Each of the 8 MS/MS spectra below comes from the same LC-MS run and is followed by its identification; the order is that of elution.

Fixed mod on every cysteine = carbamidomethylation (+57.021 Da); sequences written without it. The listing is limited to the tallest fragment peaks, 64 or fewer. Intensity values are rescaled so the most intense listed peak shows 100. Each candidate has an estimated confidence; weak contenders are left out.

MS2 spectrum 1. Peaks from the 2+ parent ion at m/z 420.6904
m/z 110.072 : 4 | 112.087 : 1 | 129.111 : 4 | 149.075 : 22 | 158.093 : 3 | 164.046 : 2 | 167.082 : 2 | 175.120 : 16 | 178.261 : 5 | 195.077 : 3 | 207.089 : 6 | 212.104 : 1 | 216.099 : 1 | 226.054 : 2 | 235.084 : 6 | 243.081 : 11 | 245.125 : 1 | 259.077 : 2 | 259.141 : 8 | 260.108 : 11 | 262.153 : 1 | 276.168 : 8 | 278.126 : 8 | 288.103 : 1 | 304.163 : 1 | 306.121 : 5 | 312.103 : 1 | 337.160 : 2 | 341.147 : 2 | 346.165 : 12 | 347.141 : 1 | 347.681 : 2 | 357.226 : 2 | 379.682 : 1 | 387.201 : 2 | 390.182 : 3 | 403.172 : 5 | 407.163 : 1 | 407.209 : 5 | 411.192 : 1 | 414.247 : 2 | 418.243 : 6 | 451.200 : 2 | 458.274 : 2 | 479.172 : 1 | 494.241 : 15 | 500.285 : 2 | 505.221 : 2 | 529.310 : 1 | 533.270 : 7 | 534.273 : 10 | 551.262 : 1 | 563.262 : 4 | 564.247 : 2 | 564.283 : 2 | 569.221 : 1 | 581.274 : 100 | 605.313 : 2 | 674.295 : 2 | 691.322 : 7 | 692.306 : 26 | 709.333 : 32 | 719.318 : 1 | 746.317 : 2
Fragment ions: 175.120 [y1 +R], 276.168 [y2 +T], 407.209 [y3 +M], 494.241 [y4 +S], 581.274 [y5 +S], 709.333 [y6 +Q], 260.108 [b2 +MQ], 347.141 [b3 +S], 158.093 [y1-NH3], 259.141 [y2-NH3], 390.182 [y3-NH3], 563.262 [y5-H2O], 564.247 [y5-NH3], 691.322 [y6-H2O], 692.306 [y6-NH3], 346.165 [y6-H2O++], 243.081 [b2-NH3], 216.099 [internal QS], 407.163 [internal SSMT], 112.087 [immonium R-NH3]
First choice: MQSSMTR
Chance of being right: 99%
Cleavages seen: 6 of 6

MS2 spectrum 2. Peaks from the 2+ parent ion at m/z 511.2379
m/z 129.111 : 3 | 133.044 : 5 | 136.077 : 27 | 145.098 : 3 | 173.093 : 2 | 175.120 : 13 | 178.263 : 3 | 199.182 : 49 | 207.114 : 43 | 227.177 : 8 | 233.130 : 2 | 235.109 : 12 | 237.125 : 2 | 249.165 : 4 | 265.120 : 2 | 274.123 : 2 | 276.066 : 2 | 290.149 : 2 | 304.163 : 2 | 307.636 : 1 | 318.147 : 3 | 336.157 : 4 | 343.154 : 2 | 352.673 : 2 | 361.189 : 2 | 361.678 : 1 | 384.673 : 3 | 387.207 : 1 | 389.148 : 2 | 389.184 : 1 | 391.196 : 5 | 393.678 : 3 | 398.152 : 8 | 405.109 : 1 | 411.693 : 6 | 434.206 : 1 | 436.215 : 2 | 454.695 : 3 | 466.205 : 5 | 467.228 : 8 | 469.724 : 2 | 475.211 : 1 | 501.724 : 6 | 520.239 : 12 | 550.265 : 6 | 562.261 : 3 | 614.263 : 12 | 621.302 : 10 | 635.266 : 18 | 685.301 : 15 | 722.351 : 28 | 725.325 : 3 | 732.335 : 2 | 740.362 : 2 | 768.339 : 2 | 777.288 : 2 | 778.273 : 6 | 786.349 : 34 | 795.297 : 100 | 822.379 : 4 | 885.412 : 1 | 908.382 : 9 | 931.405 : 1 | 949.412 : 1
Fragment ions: 175.120 [y1 +R], 290.149 [y2 +D], 391.196 [y3 +T], 520.239 [y4 +E], 635.266 [y5 +D], 795.297 [y6 +C], 398.152 [y6++], 908.382 [y7 +I], 454.695 [y7++], 227.177 [b2 +LI], 387.207 [b3 +C], 777.288 [y6-H2O], 778.273 [y6-NH3], 389.148 [y6-H2O++], 199.182 [a2], 274.123 [internal IC], 276.066 [internal CD], 405.109 [internal CDE], 133.044 [immonium C(cam)]
First choice: LICDETDR
Chance of being right: 99%
Cleavages seen: 7 of 7
Probable co-eluting peptide: AYTAM[Oxidation]YER, 2+, precursor 510.73. Ions: 235.109 [b2], 304.163 [y2], 336.157 [b3], 467.228 [y3], 614.263 [y4], 685.301 [y5], 786.349 [y6], 949.412 [y7]

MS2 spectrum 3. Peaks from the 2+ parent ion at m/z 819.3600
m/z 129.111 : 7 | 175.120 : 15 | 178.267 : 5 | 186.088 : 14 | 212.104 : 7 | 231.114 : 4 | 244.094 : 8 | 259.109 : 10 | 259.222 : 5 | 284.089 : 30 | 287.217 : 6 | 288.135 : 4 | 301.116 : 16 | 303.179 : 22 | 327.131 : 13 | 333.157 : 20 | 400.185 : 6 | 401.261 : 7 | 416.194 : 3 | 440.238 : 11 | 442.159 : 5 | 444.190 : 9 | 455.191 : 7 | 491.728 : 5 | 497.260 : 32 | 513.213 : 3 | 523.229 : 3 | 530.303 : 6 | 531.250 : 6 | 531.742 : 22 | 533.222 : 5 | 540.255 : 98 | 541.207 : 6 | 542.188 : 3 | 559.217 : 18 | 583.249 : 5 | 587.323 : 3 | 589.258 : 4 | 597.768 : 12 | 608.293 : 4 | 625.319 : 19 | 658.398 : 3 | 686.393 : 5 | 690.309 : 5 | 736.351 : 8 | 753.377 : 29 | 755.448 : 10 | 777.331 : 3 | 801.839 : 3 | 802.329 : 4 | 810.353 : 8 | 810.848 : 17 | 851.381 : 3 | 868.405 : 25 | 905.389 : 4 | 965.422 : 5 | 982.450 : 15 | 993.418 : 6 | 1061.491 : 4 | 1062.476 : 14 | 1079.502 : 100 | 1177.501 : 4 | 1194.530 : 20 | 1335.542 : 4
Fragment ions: 175.120 [y1 +R], 303.179 [y2 +Q], 440.238 [y3 +H], 497.260 [y4 +G], 625.319 [y5 +Q], 753.377 [y6 +Q], 868.405 [y7 +D], 982.450 [y8 +N], 491.728 [y8++], 1079.502 [y9 +P], 540.255 [y9++], 1194.530 [y10 +D], 597.768 [y10++], 690.309 [y12++ +GQ], 259.109 [b2 +[Gln->pyro-Glu]-QF], 444.190 [b4 +GQ], 559.217 [b5 +D], 1335.542 [b12], 608.293 [y5-NH3], 736.351 [y6-NH3], 851.381 [y7-NH3], 965.422 [y8-NH3], 1061.491 [y9-H2O], 1062.476 [y9-NH3], 531.250 [y9-H2O++], 531.742 [y9-NH3++], 1177.501 [y10-NH3], 589.258 [y10-NH3++], 541.207 [b5-H2O], 542.188 [b5-NH3], 231.114 [a2], 288.135 [a3], 416.194 [a4], 810.353 [prec-H2O++], 810.848 [prec-NH3++], 186.088 [internal GQ], 212.104 [internal PN], 244.094 [internal QD], 301.116 [internal GQD], 327.131 [internal DPN], 333.157 [internal FGQ], 442.159 [internal DPND], 455.191 [internal QDPN], 583.249 [internal PNDQQ]
First choice: [Gln->pyro-Glu]-QFGQDPNDQQGHQR
Chance of being right: 99%
Cleavages seen: 11 of 13

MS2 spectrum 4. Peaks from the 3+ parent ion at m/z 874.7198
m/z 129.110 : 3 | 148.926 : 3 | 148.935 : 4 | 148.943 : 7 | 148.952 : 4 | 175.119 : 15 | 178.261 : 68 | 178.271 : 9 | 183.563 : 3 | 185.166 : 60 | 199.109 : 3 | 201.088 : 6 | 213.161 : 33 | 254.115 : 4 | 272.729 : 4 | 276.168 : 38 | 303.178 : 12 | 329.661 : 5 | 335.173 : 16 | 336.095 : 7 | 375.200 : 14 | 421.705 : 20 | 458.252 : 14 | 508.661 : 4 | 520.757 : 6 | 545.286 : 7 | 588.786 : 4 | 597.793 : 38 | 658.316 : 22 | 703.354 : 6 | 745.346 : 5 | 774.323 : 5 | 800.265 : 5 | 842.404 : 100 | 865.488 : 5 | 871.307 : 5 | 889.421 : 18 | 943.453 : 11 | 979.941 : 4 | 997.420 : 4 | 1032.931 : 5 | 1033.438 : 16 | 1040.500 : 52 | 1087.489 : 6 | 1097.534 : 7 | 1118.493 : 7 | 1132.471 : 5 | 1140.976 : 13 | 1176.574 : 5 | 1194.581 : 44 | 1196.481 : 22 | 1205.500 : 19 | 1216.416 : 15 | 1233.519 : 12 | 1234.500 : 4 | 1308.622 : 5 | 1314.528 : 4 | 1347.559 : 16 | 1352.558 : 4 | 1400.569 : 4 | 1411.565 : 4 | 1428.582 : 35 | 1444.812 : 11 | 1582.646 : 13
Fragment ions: 175.119 [y1 +R], 375.200 [y3 +AE], 658.316 [y6 +PAD], 329.661 [y6++], 745.346 [y7 +S], 842.404 [y8 +P], 421.705 [y8++], 943.453 [y9 +T], 1040.500 [y10 +P], 520.757 [y10++], 1097.534 [y11 +G], 1194.581 [y12 +P], 597.793 [y12++], 1308.622 [y13 +N], 997.420 [y19++], 1032.931 [y20++ +A], 1140.976 [y22++ +SE], 1205.500 [y23++ +E], 213.161 [b2 +VI], 1314.528 [b12], 1428.582 [b13 +N], 1582.646 [b15 +PG], 1176.574 [y12-H2O], 588.786 [y12-H2O++], 1132.471 [y22-NH3++], 1196.481 [y23-H2O++], 185.166 [a2], 199.109 [internal PT], 201.088 [internal EA]
First choice: VIESEAGDDHCTNPGPTPSPADAER
Chance of being right: 99%
Cleavages seen: 14 of 24

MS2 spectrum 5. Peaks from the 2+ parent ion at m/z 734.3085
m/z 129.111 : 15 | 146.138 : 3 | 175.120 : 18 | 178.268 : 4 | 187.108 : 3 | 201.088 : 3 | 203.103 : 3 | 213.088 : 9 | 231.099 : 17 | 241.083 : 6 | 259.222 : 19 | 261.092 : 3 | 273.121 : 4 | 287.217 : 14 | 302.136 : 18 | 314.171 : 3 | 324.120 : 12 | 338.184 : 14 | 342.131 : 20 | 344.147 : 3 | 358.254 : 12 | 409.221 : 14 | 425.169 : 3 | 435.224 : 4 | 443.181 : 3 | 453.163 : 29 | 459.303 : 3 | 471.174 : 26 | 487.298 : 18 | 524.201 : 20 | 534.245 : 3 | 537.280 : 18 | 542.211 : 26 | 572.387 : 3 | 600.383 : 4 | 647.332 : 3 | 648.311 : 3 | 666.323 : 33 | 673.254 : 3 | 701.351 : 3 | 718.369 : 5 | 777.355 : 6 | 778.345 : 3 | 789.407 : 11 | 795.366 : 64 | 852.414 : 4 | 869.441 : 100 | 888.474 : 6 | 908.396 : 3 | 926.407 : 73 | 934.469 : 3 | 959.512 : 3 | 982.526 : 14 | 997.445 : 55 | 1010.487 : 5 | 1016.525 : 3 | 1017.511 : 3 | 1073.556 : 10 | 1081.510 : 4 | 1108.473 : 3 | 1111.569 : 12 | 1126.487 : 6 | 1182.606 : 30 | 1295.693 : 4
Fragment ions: 175.120 [y1 +R], 338.184 [y2 +Y], 409.221 [y3 +A], 537.280 [y4 +Q], 666.323 [y5 +E], 795.366 [y6 +E], 926.407 [y7 +M], 997.445 [y8 +A], 1126.487 [y9 +E], 241.083 [b2 +[Gln->pyro-Glu]-QE], 342.131 [b3 +T], 471.174 [b4 +E], 542.211 [b5 +A], 673.254 [b6 +M], 648.311 [y5-H2O], 777.355 [y6-H2O], 778.345 [y6-NH3], 908.396 [y7-H2O], 1108.473 [y9-H2O], 324.120 [b3-H2O], 453.163 [b4-H2O], 524.201 [b5-H2O], 213.088 [a2], 443.181 [a4], 201.088 [internal EA], 203.103 [internal ET-CO], 231.099 [internal ET], 261.092 [internal ME], 302.136 [internal TEA]
First choice: [Gln->pyro-Glu]-QETEAMEEQAYR
Chance of being right: 99%
Cleavages seen: 10 of 11
Probable co-eluting peptide: FTM[Oxidation]GGAVAALACQR, 2+, precursor 734.86. Ions: 534.245 [y4], 647.332 [y5], 718.369 [y6], 789.407 [y7], 888.474 [y8], 959.512 [y9], 1073.556 [y11]

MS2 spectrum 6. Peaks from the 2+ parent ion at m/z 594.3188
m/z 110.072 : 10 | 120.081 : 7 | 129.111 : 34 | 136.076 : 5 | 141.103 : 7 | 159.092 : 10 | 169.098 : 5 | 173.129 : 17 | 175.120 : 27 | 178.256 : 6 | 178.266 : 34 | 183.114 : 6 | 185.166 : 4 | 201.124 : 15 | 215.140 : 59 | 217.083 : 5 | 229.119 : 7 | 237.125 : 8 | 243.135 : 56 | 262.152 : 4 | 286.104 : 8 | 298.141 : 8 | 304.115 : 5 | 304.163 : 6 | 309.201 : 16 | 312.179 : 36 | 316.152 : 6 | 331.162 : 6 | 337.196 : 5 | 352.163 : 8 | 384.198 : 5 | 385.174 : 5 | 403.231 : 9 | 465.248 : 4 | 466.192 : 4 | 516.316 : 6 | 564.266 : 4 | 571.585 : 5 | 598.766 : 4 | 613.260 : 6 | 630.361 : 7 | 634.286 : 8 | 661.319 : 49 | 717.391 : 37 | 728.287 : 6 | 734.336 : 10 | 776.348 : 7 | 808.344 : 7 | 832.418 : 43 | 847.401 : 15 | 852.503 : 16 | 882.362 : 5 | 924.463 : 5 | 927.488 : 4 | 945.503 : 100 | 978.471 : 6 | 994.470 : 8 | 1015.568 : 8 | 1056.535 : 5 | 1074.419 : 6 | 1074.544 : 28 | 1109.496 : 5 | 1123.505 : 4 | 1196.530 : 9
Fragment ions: 175.120 [y1 +R], 304.163 [y2 +E], 403.231 [y3 +V], 516.316 [y4 +I], 630.361 [y5 +N], 717.391 [y6 +S], 832.418 [y7 +D], 945.503 [y8 +L], 1074.544 [y9 +E], 243.135 [b2 +IE], 927.488 [y8-H2O], 1056.535 [y9-H2O], 215.140 [a2], 229.119 [internal LD]
First choice: IELDSNIVER
Chance of being right: 99%
Cleavages seen: 9 of 9
Probable co-eluting peptide: LSDTVASDFWPHDHR, 3+, precursor 594.95. Ions: 201.124 [b2], 312.179 [y2], 316.152 [b3], 564.266 [y4], 661.319 [y5], 847.401 [y6], 994.470 [y7], 1109.496 [y8], 1196.530 [y9]

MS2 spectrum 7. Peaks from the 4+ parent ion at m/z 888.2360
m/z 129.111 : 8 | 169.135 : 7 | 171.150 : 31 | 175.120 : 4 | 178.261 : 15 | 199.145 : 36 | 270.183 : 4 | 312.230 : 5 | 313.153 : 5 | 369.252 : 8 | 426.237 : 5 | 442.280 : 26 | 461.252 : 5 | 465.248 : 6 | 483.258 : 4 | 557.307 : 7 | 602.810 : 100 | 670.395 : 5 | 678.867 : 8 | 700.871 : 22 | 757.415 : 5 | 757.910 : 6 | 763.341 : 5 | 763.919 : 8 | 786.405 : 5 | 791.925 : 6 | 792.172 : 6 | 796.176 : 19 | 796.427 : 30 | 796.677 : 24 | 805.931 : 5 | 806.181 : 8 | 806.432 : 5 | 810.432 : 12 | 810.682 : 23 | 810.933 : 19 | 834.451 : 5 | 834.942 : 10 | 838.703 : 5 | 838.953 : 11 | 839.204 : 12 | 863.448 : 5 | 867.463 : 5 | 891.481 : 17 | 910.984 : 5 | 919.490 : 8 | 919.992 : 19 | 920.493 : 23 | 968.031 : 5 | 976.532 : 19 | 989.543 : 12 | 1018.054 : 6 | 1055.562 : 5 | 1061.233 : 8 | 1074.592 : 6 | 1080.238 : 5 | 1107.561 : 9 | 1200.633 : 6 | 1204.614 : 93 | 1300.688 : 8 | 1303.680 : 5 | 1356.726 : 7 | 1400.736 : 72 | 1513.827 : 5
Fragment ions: 175.120 [y1 +R], 442.280 [y4 +LGP], 557.307 [y5 +D], 670.395 [y6 +I], 461.252 [y9++ +GGH], 1107.561 [y11 +GE], 1204.614 [y12 +P], 602.810 [y12++], 1303.680 [y13 +V], 1400.736 [y14 +P], 700.871 [y14++], 1513.827 [y15 +I], 757.415 [y15++], 1300.688 [y25++], 867.463 [y25+++], 919.490 [y27+++ +GV], 1061.233 [y32+++], 1080.238 [y33+++ +G], 810.432 [y33++++], 838.703 [y34++++ +L], 199.145 [b2 +VV], 312.230 [b3 +L], 369.252 [b4 +G], 1074.592 [b33+++], 171.150 [a2], 270.183 [internal VLG], 313.153 [internal GPGT], 426.237 [internal PGTGL], 483.258 [internal PGTGLG], 757.910 [y15++ M+1], 810.682 [y33++++ M+1], 810.933 [y33++++ M+2], 838.953 [y34++++ M+1], 839.204 [y34++++ M+2]
First choice: VVLGPGTGLGVGGLVHAQHTWIPVPGEGGHIDLGPR
Chance of being right: 90%
Cleavages seen: 16 of 35

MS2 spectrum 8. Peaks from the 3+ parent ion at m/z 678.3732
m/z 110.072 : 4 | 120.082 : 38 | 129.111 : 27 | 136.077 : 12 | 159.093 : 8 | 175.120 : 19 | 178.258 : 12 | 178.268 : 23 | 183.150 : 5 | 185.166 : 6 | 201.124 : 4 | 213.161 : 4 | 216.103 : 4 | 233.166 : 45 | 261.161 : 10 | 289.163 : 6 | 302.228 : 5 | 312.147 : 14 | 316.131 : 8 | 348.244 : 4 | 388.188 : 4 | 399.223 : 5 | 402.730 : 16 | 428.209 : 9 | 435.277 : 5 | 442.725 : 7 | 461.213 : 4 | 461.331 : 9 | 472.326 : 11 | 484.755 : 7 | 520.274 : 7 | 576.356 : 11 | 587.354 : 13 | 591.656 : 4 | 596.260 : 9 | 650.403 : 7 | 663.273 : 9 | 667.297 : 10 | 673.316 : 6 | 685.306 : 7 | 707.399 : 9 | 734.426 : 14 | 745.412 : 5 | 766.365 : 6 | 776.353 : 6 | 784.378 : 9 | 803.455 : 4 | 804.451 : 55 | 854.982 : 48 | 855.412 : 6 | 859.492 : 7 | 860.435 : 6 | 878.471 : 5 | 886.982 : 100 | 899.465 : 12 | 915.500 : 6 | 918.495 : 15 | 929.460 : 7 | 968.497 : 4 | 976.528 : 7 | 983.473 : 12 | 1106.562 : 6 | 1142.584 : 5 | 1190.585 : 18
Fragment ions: 175.120 [y1 +R], 472.326 [y4 +LLA], 587.354 [y5 +D], 734.426 [y6 +F], 976.528 [y9 +GNA], 886.982 [y16++], 591.656 [y16+++], 261.161 [b2 +FL], 854.982 [y16-CH4SO++], 878.471 [y16-NH3++], 233.166 [a2], 650.403 [internal PIRPSV], 120.082 [immonium F]
First choice: FLPIRPSVM[Oxidation]GNAFDLLAR
Chance of being right: 90%
Cleavages seen: 6 of 17

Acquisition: Organism of origin: Rhizobium etli CFN 42. Comparative proteomics of Rhizobium etli CFN42 grown free-living for 6 h in ammonium-succinate minimal medium versus bacteroids isolated from Phaseolus vulgaris nodules at 18 days post-inoculation. Protein profiles were used to identify condition-specific isoenzymes and to infer transcriptional regulatory networks for each state. Cleaved with trypsin. Recorded with HCD fragmentation (instrument: LTQ).